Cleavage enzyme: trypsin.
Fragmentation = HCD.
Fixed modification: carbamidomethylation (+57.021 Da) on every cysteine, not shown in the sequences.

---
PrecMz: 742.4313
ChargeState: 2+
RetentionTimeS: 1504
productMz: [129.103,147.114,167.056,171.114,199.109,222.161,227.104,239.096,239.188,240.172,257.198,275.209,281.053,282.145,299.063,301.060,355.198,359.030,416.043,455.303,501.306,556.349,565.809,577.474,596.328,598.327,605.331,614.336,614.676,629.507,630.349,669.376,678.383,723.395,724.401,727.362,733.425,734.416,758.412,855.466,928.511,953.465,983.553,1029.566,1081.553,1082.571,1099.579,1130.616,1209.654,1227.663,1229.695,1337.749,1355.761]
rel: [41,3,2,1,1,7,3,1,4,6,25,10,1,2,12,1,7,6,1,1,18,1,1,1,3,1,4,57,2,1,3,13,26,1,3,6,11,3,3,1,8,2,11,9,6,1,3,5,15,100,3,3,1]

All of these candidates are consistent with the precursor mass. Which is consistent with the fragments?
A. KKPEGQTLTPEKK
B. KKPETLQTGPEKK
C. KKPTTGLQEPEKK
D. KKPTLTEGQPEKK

It's C: KKPTTGLQEPEKK. Counting the matched b and y ions gives 15 for A, 15 for B, 21 for C and 17 for D.

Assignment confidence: firm
Assignments: 147.114 (y1), 275.209 (y2), 501.306 (y4), 630.349 (y5), 758.412 (y6), 928.511 (y8), 1029.566 (y9), 1130.616 (y10), 565.809 (y10 2+), 1227.663 (y11), 614.336 (y11 2+), 1355.761 (y12), 678.383 (y12 2+), 257.198 (b2), 455.303 (b4), 556.349 (b5), 983.553 (b9), 1209.654 (b11), 605.331 (b11 2+), 1337.749 (b12), 669.376 (b12 2+), 129.103 (y1-H2O), 239.188 (b2-H2O), 240.172 (b2-NH3), 596.328 (b11-H2O 2+), 733.425 (precursor-H2O 2+), 171.114 (internal-GL), 199.109 (internal-PT), 227.104 (internal-EP), 355.198 (internal-PEK), 598.327 (internal-PTTGLQ)